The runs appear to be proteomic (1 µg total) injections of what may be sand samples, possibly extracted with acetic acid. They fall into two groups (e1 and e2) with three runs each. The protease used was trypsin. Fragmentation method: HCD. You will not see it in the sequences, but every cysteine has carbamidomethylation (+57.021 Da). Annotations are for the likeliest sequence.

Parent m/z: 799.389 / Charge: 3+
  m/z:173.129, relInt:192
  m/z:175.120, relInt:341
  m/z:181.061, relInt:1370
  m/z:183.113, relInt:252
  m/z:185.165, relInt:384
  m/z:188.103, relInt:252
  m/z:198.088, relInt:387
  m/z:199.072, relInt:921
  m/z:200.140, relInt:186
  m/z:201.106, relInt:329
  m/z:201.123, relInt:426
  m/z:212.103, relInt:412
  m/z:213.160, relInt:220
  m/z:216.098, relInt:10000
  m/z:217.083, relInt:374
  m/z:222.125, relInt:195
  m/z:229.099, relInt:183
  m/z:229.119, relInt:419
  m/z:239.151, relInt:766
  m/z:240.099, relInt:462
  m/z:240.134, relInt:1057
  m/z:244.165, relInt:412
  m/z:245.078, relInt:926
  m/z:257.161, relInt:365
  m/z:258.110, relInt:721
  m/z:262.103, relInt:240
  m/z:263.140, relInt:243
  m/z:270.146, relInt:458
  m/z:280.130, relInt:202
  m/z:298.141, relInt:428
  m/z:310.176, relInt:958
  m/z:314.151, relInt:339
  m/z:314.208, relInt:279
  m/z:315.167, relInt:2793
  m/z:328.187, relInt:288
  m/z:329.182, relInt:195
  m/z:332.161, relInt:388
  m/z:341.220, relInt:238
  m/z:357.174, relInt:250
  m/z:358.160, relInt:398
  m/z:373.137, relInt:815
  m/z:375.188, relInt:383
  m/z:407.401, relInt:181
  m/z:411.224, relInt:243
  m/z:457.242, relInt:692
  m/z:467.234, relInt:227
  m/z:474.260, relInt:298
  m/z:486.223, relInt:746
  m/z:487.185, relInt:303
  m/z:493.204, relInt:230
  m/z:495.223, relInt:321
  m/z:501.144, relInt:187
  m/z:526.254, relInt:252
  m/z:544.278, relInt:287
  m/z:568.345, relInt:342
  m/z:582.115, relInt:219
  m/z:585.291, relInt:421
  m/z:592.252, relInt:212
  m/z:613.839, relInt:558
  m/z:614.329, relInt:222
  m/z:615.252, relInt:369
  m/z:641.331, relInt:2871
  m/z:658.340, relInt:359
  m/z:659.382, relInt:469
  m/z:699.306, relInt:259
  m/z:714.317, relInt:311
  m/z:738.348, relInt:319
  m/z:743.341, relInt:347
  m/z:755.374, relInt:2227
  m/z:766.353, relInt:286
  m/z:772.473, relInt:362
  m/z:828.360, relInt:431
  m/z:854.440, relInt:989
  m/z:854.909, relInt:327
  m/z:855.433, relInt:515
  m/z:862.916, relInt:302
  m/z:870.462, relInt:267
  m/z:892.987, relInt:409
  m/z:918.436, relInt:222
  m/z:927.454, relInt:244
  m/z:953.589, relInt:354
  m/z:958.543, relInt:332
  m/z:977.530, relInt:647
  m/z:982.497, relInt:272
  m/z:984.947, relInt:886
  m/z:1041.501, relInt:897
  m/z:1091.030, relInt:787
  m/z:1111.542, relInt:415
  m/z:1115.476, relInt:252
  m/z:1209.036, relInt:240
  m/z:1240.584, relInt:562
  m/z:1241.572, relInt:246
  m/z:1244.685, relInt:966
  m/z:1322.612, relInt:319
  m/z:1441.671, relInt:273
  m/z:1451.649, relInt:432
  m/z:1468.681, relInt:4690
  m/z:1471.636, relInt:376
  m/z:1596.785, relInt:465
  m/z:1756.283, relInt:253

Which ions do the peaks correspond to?
y_2 +YK (310.176), y_3 +F (457.242), y_4 +S (544.278), y_5 +P (641.331), y_6 +N (755.374), y_7 +V (854.440), y_8 +Q (982.497), y_9 +E (1111.542), y_10 +E (1240.584), y_12 +PM (1468.681), y_13 +K (1596.785), y_14++ +Q (862.916), y_16++ +DE (984.947), y_17++ +L (1041.501), y_18++ +V (1091.030), b_2 +SQ (216.098), b_3 +V (315.167), y_6-NH3 (738.348), y_12-NH3 (1451.649), b_2-H2O (198.088), b_2-NH3 (199.072), b_3-NH3 (298.141), b_4-NH3 (411.224), b_5-NH3 (526.254), b_16-NH3++ (918.436), a_2 (188.103), int. VL-CO (185.165), int. PM-CO (201.106), int. LD-CO (201.123), int. NP (212.103), int. VL (213.160), int. DE-CO (217.083), int. PM (229.099), int. LD (229.119), int. EQ-H2O (240.099), int. DE (245.078), int. QK (257.161), int. EQ (258.110), int. PSF-H2O (314.151), int. VLD (328.187), int. PSF (332.161), int. QVL (341.220), int. LDE (358.160), int. DEQ (373.137), int. LDEQ (486.223), int. PMEE (487.185), int. PSFY (495.223), int. PMEEQV (714.317)

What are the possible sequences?
SQVLDEQKPMEEQVNPSFYK (almost certain)

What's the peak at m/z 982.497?
m/z 982.497 represents y_8, namely the last 8 residues (QVNPSFYK), charge 1+.

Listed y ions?
y2, y3, y4, y5, y6, y7, y8, y9, y10, y12, y13, y14, y16, y17 and y18.

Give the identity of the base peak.
Identity of m/z 216.098: b_2 - the first 2 residues (SQ), charge 1+.